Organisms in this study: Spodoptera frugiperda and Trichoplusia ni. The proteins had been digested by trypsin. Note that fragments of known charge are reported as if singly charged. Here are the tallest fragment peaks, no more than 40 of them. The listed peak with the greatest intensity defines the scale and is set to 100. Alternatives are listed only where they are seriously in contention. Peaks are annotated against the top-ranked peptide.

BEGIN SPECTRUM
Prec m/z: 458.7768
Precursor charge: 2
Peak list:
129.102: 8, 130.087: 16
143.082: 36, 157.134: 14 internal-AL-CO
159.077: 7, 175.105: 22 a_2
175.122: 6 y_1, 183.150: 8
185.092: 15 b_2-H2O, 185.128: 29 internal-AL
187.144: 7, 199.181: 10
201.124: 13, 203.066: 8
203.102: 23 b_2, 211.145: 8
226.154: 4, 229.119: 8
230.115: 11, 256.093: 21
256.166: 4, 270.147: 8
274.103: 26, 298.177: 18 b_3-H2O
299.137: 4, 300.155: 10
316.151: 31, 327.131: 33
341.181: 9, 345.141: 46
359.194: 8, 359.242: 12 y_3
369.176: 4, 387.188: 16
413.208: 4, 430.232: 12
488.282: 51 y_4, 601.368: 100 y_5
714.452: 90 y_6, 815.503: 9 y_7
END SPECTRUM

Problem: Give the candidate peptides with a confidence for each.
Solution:
#1 TTIIEALR | 99%

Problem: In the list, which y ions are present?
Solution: y1, y3, y4, y5, y6 and y7.

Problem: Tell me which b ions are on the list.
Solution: b2.